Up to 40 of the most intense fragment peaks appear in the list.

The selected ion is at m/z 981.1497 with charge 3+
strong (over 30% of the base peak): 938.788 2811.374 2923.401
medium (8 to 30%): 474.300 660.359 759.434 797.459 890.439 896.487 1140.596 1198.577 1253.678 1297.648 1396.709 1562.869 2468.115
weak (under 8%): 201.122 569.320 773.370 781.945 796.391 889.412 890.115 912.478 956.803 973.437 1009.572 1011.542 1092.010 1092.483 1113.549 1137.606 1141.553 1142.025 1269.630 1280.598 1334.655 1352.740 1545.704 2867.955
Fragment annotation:
474.300: y4
896.487: y8
1198.577: b11
759.434: y7
2468.115: b21
660.359: y6
1396.709: b13
1297.648: b12
1009.572: y9
1141.553: b10
796.391: b7
569.320: y11^2+
1545.704: y12
1092.010: b18^2+
Candidate: VQAERPDTMLGVVC(+305.07)GALHVADVSLR
P(correct): 0.40
Precursor neutral mass: 2940.427 Da

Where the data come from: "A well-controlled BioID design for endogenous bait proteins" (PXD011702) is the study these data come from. The biological material was derived from Homo sapiens. HCT116 cells, doxorubicin 1 µM and biotin 50 µM for 24 h, RIPA lysis, streptavidin bead enrichment of biotinylated proteins, on-bead trypsin digestion, label-free LC-MS/MS on Q Exactive (HCD). Protein cleavage by trypsin. Instrument | Q Exactive. The peak lists were processed by MaxQuant, which moves fragments of known charge to their 1+ m/z.